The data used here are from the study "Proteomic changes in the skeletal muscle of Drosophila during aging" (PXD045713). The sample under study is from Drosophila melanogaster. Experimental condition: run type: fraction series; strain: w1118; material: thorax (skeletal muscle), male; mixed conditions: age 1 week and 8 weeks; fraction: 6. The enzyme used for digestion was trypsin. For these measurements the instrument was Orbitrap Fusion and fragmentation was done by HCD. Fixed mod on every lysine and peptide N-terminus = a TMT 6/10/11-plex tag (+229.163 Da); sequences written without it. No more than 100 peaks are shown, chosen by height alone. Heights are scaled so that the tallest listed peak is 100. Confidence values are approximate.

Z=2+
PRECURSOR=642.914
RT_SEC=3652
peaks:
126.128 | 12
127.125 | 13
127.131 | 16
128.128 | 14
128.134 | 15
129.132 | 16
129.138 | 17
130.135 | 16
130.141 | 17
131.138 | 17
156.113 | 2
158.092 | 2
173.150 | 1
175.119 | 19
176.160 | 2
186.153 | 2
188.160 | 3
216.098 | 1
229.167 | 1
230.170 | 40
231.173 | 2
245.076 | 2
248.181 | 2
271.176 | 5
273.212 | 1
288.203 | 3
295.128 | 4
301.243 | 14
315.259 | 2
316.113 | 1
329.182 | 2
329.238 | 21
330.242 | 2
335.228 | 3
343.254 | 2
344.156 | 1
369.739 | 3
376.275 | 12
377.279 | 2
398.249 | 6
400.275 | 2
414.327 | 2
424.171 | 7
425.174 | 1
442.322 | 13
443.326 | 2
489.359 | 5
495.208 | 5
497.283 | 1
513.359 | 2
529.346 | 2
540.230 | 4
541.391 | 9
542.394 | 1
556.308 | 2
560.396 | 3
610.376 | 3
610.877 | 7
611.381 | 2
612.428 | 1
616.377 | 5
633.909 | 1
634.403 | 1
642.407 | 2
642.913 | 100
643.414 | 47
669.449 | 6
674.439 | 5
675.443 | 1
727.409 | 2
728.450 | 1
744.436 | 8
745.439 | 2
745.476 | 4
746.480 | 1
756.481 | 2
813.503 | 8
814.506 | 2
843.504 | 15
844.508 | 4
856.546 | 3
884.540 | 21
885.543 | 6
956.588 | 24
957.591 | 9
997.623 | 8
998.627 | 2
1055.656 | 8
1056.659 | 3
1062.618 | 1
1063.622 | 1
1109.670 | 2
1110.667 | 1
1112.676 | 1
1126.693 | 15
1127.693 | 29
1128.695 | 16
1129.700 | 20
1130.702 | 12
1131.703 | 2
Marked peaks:
mz,ion
175.119,y1
288.203,y2
529.346,y5
616.377,y6
744.436,y7
843.504,y8
956.588,y9
329.238,b1
442.322,b2
541.391,b3
669.449,b4
756.481,b5
813.503,b6
884.540,b7
997.623,b8
158.092,y1-NH3
271.176,y2-NH3
727.409,y7-NH3
301.243,a1
414.327,a2
856.546,a7
633.909,precursor-H2O(2+)
642.913,precursor(2+)
216.098,int. QS
329.182,int. SGAI
344.156,int. QSGA
230.170,whole tag
126.128,reporter
127.125,reporter
127.131,reporter
128.128,reporter
128.134,reporter
129.132,reporter
129.138,reporter
130.135,reporter
130.141,reporter
131.138,reporter
231.173,whole tag iso1
330.242,b1 iso1
443.326,b2 iso1
542.394,b3 iso1
643.414,precursor(2+) iso1
745.439,y7 iso1
814.506,b6 iso1
844.508,y8 iso1
885.543,b7 iso1
957.591,y9 iso1
998.627,b8 iso1
Interpretation: VIVQSGAIIR
Estimated probability: 0.99
Molecular formula: C55[13C]4H106N15[15N]O15
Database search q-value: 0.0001
Protein match: Dynactin subunit 5 (DCTN5-p25, Q9VJQ6)
Residues: 40-49
Protein's organism: Drosophila melanogaster
Residues whose order the peaks leave open: none